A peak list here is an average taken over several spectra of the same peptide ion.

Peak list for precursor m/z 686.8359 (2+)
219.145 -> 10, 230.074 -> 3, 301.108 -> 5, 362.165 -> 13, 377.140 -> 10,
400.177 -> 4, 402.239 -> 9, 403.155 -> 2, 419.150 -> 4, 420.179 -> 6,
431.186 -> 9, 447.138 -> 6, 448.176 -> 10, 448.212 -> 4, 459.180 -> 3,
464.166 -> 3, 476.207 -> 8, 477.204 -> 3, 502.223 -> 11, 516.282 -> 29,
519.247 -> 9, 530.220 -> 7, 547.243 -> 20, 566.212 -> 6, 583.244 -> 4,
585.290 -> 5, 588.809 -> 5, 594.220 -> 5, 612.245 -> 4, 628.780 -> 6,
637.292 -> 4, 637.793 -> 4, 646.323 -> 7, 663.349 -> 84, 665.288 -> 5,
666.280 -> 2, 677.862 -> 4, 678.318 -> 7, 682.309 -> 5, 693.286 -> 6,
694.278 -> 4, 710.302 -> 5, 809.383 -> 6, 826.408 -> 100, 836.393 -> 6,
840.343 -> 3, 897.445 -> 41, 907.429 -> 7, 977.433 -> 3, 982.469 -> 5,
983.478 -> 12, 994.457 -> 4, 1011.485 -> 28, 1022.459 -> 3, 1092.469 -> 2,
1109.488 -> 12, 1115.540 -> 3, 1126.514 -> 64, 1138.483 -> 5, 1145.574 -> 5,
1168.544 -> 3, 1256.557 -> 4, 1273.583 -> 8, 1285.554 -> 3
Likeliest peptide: VFDNAYFNNLR
Chance of being right: 99%
Elemental formula: C63H89N17O18 | Matched intensity: 78% | Backbone bonds with an ion: 8 of 10 | Order taken from the database: N9-R11
Peak assignments: 826.41 [y6], 663.35 [y5], 1126.51 [y9], 897.45 [y7], 516.28 [y4], 1011.49 [y8], 547.24 [b5], 362.17 [b3], 1109.49 [y9-NH3], 377.14 [internal-FDN], 219.15 [a2], 448.18 [internal-FDNA], 402.24 [y3], 519.25 [a5], 476.21 [b4], 1273.58 [y10], 646.32 [y5-NH3], 678.32 [p-NH3(2+)], 530.22 [b5-NH3], 628.78 [y10-NH3(2+)], 809.38 [y6-NH3], 301.11 [internal-DNA], 710.30 [b6], 682.31 [a6], 994.46 [y8-NH3], 637.79 [y10(2+)+i], 637.29 [y10(2+)], 1256.56 [y10-NH3], 448.21 [a4], 459.18 [b4-NH3], 230.07 [internal-DN], 464.17 [internal-DNAY], 840.34 [b7-NH3], 477.20 [b4+i]

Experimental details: Biological source: Zea mays. Peptides were fragmented with CID.